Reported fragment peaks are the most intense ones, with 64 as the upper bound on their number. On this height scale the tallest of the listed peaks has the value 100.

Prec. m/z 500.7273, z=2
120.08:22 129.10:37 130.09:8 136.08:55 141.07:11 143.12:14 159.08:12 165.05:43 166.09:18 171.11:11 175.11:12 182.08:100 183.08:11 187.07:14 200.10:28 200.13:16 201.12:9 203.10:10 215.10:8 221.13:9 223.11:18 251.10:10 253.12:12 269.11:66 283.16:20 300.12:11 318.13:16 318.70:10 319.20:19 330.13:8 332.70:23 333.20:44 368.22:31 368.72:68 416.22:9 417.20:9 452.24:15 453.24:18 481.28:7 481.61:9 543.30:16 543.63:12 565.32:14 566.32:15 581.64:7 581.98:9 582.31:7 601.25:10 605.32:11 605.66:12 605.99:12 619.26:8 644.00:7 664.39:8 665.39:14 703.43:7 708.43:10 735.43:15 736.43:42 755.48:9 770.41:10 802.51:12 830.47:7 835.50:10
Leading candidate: TTDVDSLSY - very high
PTMs: none
Error: +0.4 ppm
Matched intensity: 27%
Backbone bonds with an ion: 6 of 8
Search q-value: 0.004
Protein match: Transport and Golgi organization protein 2 homolog (TANGO2, Q6ICL3)
Species: Homo sapiens
Neutral mass: 999.440 Da
Order not shown by the fragments: D5-S6
Interpreted peaks:
120.08 22 ?
129.10 37 ?
130.09 8 ?
136.08 55 Y immonium
141.07 11 ?
143.12 14 ?
159.08 12 ?
165.05 43 ?
166.09 18 ?
171.11 11 ?
175.11 12 a2
182.08 100 y1
183.08 11 ?
187.07 14 ?
200.10 28 ?
200.13 16 ?
201.12 9 ?
203.10 10 b2
215.10 8 ?
221.13 9 ?
223.11 18 ?
251.10 10 y2-H2O
253.12 12 ?
269.11 66 y2
283.16 20 ?
300.12 11 b3-H2O
318.13 16 b3
318.70 10 ?
319.20 19 ?
330.13 8 DVD internal
332.70 23 ?
333.20 44 ?
368.22 31 ?
368.72 68 ?
416.22 9 ?
417.20 9 b4
452.24 15 ?
453.24 18 ?
481.28 7 ?
481.61 9 ?
543.30 16 ?
543.63 12 ?
565.32 14 ?
566.32 15 ?
581.64 7 ?
581.98 9 ?
582.31 7 ?
601.25 10 b6-H2O
605.32 11 ?
605.66 12 ?
605.99 12 ?
619.26 8 b6
644.00 7 ?
664.39 8 ?
665.39 14 ?
703.43 7 ?
708.43 10 ?
735.43 15 ?
736.43 42 ?
755.48 9 ?
770.41 10 ?
802.51 12 ?
830.47 7 ?
835.50 10 ?

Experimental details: The sample was taken from Homo sapiens. Digestion protocol: none (no protease). Tandem mass spectra were obtained on Orbitrap Fusion Lumos by means of HCD fragmentation.